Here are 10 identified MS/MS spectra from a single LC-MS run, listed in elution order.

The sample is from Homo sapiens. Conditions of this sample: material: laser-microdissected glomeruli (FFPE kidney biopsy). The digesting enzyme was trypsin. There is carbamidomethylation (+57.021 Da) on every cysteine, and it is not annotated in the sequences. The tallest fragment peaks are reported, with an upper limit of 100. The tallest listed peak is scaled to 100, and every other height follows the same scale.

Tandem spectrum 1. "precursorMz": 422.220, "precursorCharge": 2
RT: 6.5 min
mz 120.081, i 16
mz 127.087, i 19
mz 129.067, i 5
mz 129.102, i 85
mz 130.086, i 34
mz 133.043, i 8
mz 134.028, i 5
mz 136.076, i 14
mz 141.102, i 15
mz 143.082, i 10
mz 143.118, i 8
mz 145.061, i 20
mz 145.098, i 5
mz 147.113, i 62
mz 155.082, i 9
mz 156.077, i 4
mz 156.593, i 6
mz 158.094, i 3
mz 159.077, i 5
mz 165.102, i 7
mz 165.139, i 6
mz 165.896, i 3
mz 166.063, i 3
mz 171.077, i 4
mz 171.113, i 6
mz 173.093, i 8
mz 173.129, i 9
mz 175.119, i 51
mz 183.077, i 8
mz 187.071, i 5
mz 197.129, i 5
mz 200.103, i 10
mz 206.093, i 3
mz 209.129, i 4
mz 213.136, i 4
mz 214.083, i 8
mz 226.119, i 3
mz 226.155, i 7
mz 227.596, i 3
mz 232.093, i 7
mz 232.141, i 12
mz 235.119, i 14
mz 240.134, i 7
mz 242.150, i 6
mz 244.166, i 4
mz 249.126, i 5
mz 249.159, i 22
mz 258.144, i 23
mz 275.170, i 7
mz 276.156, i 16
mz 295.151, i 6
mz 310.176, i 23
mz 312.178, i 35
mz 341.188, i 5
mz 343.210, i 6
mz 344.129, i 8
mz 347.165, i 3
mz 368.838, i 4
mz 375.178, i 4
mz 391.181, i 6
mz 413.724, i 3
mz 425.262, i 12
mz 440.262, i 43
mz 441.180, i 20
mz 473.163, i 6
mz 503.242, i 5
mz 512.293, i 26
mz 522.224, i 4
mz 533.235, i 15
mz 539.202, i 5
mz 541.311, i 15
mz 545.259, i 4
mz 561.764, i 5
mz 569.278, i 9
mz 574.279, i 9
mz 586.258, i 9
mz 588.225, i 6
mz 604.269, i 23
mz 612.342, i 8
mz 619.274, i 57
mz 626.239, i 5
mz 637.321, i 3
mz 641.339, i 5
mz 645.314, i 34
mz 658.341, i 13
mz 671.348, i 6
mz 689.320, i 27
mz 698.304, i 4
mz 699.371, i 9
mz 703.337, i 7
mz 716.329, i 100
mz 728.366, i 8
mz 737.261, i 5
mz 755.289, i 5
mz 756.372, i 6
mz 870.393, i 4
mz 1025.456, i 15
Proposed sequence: SGSATPPAR, probability 90%
Modified residues: none
Molecular formula: C34H58N12O13
Measured neutral mass: 842.425 Da
Identified fragments: 175.119 y1 +R; 343.210 y3 +PA; 440.262 y4 +P; 541.311 y5 +T; 612.342 y6 +A; 145.061 b2 +SG; 232.093 b3 +S; 158.094 y1-NH3; 341.188 y7-H2O(2+); 214.083 b3-H2O

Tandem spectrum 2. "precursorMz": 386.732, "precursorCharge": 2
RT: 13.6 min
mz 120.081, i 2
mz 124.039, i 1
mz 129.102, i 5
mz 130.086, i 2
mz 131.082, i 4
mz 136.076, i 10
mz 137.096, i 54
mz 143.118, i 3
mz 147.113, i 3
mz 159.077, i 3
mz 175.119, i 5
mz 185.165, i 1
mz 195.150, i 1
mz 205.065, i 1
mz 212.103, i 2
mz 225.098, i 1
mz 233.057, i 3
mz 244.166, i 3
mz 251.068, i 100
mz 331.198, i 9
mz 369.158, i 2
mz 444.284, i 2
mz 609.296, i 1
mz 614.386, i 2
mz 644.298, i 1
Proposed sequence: ASAVIPSK, probability 90%
Modified residues: none
Molecular formula: C34H61N9O11
Measured neutral mass: 771.449 Da
Identified fragments: 147.113 y1 +K; 331.198 y3 +PS; 444.284 y4 +I; 614.386 y6 +AV; 159.077 b2 +AS; 129.102 y1-H2O; 130.086 y1-NH3; 212.103 b3-H2O; 131.082 a2

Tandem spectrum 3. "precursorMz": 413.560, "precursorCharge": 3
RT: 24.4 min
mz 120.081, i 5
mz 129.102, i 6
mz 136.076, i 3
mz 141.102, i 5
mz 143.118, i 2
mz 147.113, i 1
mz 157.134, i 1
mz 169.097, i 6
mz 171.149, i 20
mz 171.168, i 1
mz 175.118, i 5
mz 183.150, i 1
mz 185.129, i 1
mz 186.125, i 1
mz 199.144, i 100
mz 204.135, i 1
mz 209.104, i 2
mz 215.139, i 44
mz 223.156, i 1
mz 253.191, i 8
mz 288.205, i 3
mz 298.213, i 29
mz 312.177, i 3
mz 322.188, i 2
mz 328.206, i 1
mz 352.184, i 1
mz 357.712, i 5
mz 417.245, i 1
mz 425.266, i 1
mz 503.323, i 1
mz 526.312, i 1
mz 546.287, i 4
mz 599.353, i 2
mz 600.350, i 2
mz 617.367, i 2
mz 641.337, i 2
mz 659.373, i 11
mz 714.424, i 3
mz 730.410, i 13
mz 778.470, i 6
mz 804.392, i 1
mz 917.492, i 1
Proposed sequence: LAHLYDTLHR, probability 90%
Modified residues: none
Molecular formula: C56H87N17O15
Measured neutral mass: 1237.658 Da
Identified fragments: 175.118 y1 +R; 312.177 y2 +H; 425.266 y3 +L; 526.312 y4 +T; 641.337 y5 +D; 804.392 y6 +Y; 917.492 y7 +L; 352.184 y8(3+) +H; 185.129 b2 +LA; 322.188 b3 +H; 157.134 a2; 136.076 Imm-Y

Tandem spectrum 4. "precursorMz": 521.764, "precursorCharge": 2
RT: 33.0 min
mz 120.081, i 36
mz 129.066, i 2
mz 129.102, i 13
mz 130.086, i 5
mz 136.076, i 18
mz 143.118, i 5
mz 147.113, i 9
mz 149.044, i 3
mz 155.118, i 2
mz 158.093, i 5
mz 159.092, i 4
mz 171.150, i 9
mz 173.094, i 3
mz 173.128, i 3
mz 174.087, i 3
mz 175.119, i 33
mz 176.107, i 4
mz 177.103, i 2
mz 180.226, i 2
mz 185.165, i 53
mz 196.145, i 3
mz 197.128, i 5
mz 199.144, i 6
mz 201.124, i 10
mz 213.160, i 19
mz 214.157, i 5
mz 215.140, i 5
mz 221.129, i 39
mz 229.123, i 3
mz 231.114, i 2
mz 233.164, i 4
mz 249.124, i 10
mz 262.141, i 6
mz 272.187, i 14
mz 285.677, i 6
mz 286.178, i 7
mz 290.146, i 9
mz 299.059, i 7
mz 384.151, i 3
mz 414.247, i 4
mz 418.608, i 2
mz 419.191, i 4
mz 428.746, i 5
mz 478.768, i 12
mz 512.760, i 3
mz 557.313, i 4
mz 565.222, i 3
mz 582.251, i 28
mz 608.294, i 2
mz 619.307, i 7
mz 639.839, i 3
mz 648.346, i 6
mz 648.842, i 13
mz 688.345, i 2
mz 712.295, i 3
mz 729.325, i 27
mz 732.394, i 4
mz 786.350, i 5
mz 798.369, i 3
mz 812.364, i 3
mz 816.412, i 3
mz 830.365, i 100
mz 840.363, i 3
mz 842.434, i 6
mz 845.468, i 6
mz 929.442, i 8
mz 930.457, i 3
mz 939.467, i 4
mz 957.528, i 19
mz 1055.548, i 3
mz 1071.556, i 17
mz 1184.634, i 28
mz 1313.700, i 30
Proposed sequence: LVTFYEDR, probability 99%
Modified residues: none
Molecular formula: C48H71N11O15
Measured neutral mass: 1041.513 Da
Identified fragments: 175.119 y1 +R; 290.146 y2 +D; 419.191 y3 +E; 582.251 y4 +Y; 729.325 y5 +F; 830.365 y6 +T; 929.442 y7 +V; 213.160 b2 +LV; 158.093 y1-NH3; 565.222 y4-NH3; 712.295 y5-NH3; 812.364 y6-H2O; 185.165 a2; 512.760 prec-H2O(2+); 173.128 internal VT-CO; 201.124 internal VT; 221.129 internal TF-CO; 231.114 internal TF-H2O; 249.124 internal TF; 120.081 Imm-F; 136.076 Imm-Y

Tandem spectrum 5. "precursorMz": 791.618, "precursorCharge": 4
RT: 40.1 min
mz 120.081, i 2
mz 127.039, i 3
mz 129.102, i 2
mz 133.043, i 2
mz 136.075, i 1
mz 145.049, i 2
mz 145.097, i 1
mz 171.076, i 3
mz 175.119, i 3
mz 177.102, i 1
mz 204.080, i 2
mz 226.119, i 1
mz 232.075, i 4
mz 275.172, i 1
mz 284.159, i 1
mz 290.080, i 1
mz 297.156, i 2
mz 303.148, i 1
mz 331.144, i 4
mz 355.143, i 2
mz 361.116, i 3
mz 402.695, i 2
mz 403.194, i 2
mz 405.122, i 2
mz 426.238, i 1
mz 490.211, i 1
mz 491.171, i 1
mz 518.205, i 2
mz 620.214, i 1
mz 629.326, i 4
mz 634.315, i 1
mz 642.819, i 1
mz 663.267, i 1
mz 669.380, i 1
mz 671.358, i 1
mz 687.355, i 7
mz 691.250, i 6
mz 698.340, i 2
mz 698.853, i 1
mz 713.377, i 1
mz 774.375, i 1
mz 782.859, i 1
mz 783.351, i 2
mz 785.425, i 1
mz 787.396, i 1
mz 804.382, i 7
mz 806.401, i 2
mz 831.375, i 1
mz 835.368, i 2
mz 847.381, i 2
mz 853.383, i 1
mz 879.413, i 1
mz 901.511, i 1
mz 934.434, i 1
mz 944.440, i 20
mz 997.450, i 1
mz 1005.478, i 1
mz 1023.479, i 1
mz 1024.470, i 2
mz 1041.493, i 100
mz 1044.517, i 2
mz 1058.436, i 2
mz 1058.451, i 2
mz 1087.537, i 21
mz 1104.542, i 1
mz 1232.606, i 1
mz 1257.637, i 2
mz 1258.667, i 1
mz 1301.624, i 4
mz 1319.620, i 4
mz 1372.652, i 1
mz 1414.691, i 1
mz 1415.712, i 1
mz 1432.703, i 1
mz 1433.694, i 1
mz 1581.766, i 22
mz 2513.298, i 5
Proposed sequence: CAVCEAPAQAVAVHSQDQSIPPCPQTWR, probability 90%
Modified residues: only the fixed ones
Molecular formula: C133H207N41O43S3
Measured neutral mass: 3162.443 Da
Identified fragments: 175.119 y1 +R; 687.355 y5; 847.381 y6 +C; 944.440 y7 +P; 1041.493 y8 +P; 232.075 b2 +CA; 331.144 b3 +V; 491.171 b4 +C; 620.214 b5 +E; 691.250 b6 +A; 1058.436 b10; 1023.479 y8-H2O; 1024.470 y8-NH3; 1044.517 y18-H2O(2+); 831.375 b16-H2O(2+); 133.043 a1; 204.080 a2; 303.148 a3; 226.119 internal PQ; 290.080 internal CE; 297.156 internal PAQ; 355.143 internal PPC; 361.116 internal CEA

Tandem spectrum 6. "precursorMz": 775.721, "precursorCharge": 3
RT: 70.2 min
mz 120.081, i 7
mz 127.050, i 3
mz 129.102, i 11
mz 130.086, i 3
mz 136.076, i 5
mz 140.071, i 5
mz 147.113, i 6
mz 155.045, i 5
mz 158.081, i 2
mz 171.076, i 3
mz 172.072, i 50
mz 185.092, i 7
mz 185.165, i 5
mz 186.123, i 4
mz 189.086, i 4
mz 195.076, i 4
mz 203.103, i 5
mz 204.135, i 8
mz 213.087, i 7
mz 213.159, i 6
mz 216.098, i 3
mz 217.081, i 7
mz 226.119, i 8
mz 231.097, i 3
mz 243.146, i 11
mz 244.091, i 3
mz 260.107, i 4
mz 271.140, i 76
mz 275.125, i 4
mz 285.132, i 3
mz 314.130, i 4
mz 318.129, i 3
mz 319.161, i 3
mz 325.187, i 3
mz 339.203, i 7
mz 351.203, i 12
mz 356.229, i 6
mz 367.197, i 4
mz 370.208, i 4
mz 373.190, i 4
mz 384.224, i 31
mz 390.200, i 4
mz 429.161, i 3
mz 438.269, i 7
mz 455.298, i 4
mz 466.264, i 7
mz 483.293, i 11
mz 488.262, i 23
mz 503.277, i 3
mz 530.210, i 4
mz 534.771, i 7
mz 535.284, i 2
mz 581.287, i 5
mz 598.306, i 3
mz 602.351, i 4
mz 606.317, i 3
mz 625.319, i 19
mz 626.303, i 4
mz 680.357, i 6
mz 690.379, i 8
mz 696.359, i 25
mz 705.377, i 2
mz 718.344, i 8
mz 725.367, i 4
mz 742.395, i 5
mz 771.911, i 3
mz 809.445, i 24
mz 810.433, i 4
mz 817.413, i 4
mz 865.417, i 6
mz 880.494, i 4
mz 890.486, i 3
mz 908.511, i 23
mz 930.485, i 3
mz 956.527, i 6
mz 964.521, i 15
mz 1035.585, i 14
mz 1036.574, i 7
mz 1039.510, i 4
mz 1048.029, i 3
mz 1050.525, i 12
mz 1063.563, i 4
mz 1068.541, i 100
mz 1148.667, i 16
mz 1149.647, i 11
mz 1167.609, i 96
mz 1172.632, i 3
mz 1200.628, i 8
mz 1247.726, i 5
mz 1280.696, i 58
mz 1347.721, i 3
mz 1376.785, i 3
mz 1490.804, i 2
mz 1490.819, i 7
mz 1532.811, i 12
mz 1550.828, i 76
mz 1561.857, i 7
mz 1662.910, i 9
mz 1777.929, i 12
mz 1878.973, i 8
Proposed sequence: ETTDTDTADQVIASFKVLAGDK, probability 90%
Modified residues: none
Molecular formula: C99H161N25O39
Measured neutral mass: 2324.141 Da
Identified fragments: 147.113 y1 +K; 319.161 y3 +GD; 390.200 y4 +A; 503.277 y5 +L; 602.351 y6 +V; 1035.585 y10; 1148.667 y11 +I; 1247.726 y12 +V; 1490.819 y14 +DQ; 1561.857 y15 +A; 1662.910 y16 +T; 1777.929 y17 +D; 1878.973 y18 +T; 1048.029 y20(2+) +TD; 231.097 b2 +ET; 129.102 y1-H2O; 130.086 y1-NH3; 1039.510 y20-NH3(2+); 213.087 b2-H2O; 314.130 b3-H2O; 429.161 b4-H2O; 530.210 b5-H2O; 203.103 a2; 120.081 Imm-F

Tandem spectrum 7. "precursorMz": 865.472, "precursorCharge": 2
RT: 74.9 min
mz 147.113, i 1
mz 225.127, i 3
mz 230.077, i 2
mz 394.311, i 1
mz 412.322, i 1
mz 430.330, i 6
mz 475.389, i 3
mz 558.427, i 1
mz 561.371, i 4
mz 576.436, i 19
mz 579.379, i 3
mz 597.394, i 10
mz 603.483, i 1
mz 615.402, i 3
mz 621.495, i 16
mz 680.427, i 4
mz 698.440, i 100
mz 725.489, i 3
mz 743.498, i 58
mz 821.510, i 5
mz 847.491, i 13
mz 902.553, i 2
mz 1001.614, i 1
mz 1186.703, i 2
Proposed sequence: DNSQVNAVTVLTLLDK, probability 90%
Modified residues: none
Molecular formula: C74H128N20O27
Measured neutral mass: 1728.929 Da
Identified fragments: 147.113 y1 +K; 902.553 y8; 1001.614 y9 +V; 1186.703 y11 +NA; 230.077 b2 +DN

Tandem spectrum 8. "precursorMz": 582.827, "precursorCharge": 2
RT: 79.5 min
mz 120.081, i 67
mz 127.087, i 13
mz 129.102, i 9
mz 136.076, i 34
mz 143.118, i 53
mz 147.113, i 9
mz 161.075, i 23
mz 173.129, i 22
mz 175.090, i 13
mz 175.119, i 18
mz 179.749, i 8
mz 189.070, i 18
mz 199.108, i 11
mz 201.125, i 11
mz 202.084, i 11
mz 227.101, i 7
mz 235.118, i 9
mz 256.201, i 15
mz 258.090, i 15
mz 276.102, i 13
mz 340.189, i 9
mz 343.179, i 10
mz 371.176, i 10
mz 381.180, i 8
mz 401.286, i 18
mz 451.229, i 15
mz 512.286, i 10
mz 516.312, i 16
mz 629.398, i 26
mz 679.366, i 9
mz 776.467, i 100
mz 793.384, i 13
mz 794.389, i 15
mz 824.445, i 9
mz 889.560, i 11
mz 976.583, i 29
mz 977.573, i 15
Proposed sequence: GMSIFLDILR, probability 99%
Modified residues: none
Molecular formula: C53H89N13O14S
Measured neutral mass: 1163.639 Da
Identified fragments: 175.119 y1 +R; 401.286 y3 +IL; 516.312 y4 +D; 629.398 y5 +L; 776.467 y6 +F; 976.583 y8 +SI; 189.070 b2 +GM; 276.102 b3 +S; 258.090 b3-H2O; 371.176 b4-H2O; 161.075 a2; 173.129 internal SI-CO; 201.125 internal SI; 120.081 Imm-F

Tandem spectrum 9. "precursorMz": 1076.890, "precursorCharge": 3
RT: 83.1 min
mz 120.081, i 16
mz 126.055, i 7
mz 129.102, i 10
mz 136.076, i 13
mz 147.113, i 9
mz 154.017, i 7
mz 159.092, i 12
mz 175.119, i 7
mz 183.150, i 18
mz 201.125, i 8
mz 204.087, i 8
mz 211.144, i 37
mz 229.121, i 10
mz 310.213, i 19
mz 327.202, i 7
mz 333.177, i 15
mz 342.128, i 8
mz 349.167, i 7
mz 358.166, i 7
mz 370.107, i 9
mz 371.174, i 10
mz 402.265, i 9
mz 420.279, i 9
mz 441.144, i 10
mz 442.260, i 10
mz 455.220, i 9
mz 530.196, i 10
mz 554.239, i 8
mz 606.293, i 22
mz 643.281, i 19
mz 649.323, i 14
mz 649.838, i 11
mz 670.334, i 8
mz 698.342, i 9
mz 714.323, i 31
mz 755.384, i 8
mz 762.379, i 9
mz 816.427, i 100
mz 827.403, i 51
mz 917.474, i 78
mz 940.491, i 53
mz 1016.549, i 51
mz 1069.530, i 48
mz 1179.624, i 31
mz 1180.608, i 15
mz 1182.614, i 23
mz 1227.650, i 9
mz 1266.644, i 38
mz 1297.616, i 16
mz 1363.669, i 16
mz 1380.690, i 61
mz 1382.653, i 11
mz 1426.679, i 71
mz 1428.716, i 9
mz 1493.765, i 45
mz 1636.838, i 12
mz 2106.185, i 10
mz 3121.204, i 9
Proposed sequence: YNHDIALLELDEPLVLNSYVTPICIADK, probability 99%
Modified residues: only the fixed ones
Molecular formula: C146H230N34O46S
Measured neutral mass: 3227.648 Da
Identified fragments: 147.113 y1 +K; 333.177 y3 +AD; 606.293 y5 +CI; 816.427 y7 +PI; 917.474 y8 +T; 1016.549 y9 +V; 1179.624 y10 +Y; 1266.644 y11 +S; 1380.690 y12 +N; 1493.765 y13 +L; 530.196 b4; 643.281 b5 +I; 714.323 b6 +A; 827.403 b7 +L; 940.491 b8 +L; 1069.530 b9 +E; 1182.614 b10 +L; 649.323 b11(2+) +D; 1426.679 b12 +E; 762.379 b13(2+) +P; 1636.838 b14 +L; 129.102 y1-H2O; 1363.669 y12-NH3; 183.150 internal PL-CO; 201.125 internal VT; 211.144 internal PL; 310.213 internal PLV; 327.202 internal VLN; 342.128 internal DEP; 371.174 internal PIC; 136.076 Imm-Y

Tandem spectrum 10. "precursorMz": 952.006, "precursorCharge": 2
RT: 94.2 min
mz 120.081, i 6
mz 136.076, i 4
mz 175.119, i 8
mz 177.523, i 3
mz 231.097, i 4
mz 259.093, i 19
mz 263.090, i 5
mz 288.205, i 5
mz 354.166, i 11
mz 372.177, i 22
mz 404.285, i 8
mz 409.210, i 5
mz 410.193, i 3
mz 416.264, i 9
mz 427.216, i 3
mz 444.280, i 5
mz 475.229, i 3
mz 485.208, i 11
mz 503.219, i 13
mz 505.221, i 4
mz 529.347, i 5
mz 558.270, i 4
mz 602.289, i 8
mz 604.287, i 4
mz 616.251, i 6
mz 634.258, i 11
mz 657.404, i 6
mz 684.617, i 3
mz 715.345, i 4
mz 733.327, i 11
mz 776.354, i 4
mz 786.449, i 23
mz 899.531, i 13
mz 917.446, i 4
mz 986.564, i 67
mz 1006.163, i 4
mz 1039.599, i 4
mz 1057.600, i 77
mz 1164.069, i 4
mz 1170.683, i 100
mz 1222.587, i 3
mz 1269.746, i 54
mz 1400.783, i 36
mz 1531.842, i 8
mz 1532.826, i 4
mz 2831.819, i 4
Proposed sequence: EELMMVLASLEQLQIR, probability 99%
Modified residues: none
Molecular formula: C82H143N21O26S2
Measured neutral mass: 1901.997 Da
Identified fragments: 175.119 y1 +R; 288.205 y2 +I; 416.264 y3 +Q; 529.347 y4 +L; 657.404 y5 +Q; 786.449 y6 +E; 899.531 y7 +L; 986.564 y8 +S; 1057.600 y9 +A; 1170.683 y10 +L; 1269.746 y11 +V; 1400.783 y12 +M; 1531.842 y13 +M; 259.093 b2 +EE; 372.177 b3 +L; 503.219 b4 +M; 634.258 b5 +M; 733.327 b6 +V; 917.446 b8 +LA; 1039.599 y9-H2O; 354.166 b3-H2O; 485.208 b4-H2O; 616.251 b5-H2O; 231.097 a2; 263.090 internal MM